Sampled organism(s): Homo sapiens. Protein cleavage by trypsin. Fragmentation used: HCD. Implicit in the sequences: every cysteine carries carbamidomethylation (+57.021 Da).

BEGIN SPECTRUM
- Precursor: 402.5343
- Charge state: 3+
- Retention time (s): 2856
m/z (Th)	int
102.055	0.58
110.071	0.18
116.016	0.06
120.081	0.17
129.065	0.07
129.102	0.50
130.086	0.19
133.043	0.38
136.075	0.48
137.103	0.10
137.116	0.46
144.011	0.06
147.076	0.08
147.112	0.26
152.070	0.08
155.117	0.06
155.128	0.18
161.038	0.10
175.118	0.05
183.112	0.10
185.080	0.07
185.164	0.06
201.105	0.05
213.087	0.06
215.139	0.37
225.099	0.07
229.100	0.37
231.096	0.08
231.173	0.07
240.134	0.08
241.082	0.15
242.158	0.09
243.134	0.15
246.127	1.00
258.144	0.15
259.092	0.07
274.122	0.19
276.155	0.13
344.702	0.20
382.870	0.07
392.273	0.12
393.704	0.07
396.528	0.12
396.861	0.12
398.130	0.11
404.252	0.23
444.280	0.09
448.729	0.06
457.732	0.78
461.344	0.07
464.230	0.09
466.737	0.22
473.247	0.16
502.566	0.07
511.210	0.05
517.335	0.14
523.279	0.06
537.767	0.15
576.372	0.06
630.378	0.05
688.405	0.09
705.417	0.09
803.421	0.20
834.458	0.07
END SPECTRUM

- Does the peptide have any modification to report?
  Yep: deamidation on N4.

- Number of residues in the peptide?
  It has 10 residues.

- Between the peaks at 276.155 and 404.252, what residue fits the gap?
  Subtraction gives 128.097, which matches the residue mass of lysine (K) (128.095).

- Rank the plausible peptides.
  CLEN[Deamidated]GNLKEK (confident)

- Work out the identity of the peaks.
  102.055 -> immonium E, 129.102 -> y1-H2O, 130.086 -> y1-NH3, 133.043 -> a1, 147.112 -> y1, 215.139 -> int(LE-CO), 243.134 -> int(LE), 246.127 -> a2, 258.144 -> y2-H2O, 274.122 -> b2, 276.155 -> y2, 344.702 -> y6²⁺, 393.704 -> y7-NH3²⁺, 396.528 -> prec-H2O³⁺, 396.861 -> prec-NH3³⁺, 404.252 -> y3, 457.732 -> y8-H2O²⁺, 466.737 -> y8²⁺, 517.335 -> y4, 523.279 -> y9²⁺, 688.405 -> y6, 803.421 -> y7

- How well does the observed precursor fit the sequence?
  Theoretical m/z 402.5325; mass error +4.4 ppm.

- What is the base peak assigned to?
  That's a2 at m/z 246.127, in other words the first 2 residues (CL), charge 1+, minus CO.

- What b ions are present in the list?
  b2.